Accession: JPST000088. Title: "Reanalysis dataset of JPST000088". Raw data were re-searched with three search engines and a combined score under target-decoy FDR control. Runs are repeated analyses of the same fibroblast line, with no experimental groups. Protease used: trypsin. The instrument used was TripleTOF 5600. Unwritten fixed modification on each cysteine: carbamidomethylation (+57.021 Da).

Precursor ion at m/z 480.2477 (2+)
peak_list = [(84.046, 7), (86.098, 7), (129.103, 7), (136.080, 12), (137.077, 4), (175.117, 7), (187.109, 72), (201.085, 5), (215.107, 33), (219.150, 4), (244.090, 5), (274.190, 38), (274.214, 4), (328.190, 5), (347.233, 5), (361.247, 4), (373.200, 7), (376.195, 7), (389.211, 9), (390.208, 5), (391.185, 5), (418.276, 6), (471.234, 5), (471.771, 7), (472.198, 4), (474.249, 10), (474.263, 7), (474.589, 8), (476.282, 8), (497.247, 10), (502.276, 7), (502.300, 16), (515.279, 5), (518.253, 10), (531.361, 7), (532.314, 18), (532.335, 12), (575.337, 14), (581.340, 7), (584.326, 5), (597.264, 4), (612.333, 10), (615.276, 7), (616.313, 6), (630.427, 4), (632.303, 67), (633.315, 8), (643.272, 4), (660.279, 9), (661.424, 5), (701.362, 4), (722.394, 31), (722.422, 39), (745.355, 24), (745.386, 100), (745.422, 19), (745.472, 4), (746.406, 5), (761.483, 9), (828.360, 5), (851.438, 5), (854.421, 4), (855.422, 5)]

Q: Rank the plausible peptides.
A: DVLNEDVR
Assignment confidence: confident

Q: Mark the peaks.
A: 84.046 is Imm-E-H2O; 86.098 is Imm-L/I; 175.117 is y_1; 187.109 is a_2; 215.107 is b_2; 274.190 is y_2; 328.190 is b_3; 373.200 is y_6++; 389.211 is y_3; 471.234 is precursor-H2O++; 518.253 is y_4; 615.276 is y_5-NH3; 632.303 is y_5; 745.386 is y_6

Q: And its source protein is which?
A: Rho-associated protein kinase 2 (ROCK2, O75116), residues 783 to 790.

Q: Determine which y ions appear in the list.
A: y1, y2, y3, y4, y5 and y6.